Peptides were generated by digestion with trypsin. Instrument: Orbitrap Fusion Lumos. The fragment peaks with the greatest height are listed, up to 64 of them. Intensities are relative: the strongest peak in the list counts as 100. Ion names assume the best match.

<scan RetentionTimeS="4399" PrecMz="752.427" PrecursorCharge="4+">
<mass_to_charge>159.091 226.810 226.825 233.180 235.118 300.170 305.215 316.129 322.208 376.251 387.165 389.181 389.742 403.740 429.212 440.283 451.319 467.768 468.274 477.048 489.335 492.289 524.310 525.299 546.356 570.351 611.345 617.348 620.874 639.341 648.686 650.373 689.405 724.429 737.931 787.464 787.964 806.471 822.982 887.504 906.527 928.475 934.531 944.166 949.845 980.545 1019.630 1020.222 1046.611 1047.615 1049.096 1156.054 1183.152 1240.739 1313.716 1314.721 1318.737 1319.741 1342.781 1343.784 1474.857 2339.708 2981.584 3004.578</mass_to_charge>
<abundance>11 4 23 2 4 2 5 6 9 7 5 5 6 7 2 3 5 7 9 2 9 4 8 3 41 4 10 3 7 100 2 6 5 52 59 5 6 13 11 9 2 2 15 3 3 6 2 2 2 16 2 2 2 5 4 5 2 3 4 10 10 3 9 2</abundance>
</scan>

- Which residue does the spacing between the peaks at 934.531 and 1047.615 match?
  Between the peaks lies a gap of 113.084, matching leucine or isoleucine (L/I), for which the residue mass is 113.084.

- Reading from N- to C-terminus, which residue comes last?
  Arginine, symbol R.

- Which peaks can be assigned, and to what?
  159.091 [imm. W] | 235.118 [internal PH] | 300.170 [internal LW] | 305.215 [intact tag] | 316.129 [internal WE] | 376.251 [b1] | 387.165 [internal WEA] | 389.181 [internal PYQ] | 429.212 [internal LWE] | 489.335 [b2] | 492.289 [y10+++] | 546.356 [b3] | 570.351 [y7++] | 620.874 [y8++] | 650.373 [y5] | 689.405 [y9++] | 737.931 [y10++] | 787.464 [y11++] | 787.964 [y11++ iso1] | 806.471 [b5] | 822.982 [y12++] | 887.504 [y13++] | 934.531 [b6] | 980.545 [y14++] | 1047.615 [b7] | 1240.739 [y8] | 1474.857 [y10]

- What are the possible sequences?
  * (+304.21)-ALGPYQLWEAVPHTGK(+304.21)PHQIR (0.99)

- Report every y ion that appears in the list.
  y5, y7, y8, y9, y10, y11, y12, y13 and y14.

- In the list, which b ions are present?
  b1, b2, b3, b5, b6 and b7.

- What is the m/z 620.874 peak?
  Peak m/z 620.874 -> y8++: the last 8 residues (TGKPHQIR), charge 2+.

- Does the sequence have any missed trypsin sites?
  None present.